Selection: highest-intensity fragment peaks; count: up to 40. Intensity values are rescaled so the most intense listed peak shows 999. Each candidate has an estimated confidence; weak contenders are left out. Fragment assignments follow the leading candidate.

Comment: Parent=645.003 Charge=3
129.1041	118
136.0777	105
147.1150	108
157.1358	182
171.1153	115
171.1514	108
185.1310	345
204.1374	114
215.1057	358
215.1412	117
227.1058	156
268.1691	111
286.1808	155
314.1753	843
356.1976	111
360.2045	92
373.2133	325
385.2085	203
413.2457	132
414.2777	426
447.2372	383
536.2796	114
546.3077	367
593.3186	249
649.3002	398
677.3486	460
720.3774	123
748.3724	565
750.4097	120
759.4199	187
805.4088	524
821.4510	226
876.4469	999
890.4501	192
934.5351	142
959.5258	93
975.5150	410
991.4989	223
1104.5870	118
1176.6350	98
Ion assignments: y1 = 147.1150, y2 = 204.1374, y4 = 414.2777, y9 = 959.5258, y11++ = 593.3186, b5 = 649.3002, b6 = 748.3724, y1-H2O = 129.1041, y10-NH3++ = 536.2796, a6 = 720.3774, int. PLG = 268.1691, imm. Y = 136.0777
Sequence: SFREEVPEEAYT(-18.01)VPLGK
Certainty: less likely, 20%
Also possible: SFREEVPEE(-18.01)AYTVPLGK [less likely, 10%]; SFREEVPE(-18.01)EAYTVPLGK [less likely, 5%]

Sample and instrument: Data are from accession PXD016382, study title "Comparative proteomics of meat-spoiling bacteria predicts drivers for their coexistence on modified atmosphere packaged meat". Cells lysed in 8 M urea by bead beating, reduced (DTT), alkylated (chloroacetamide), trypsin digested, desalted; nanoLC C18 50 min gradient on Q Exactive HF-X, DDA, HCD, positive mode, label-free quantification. The digesting enzyme was trypsin. Instrument and fragmentation method: Q Exactive HF-X, HCD.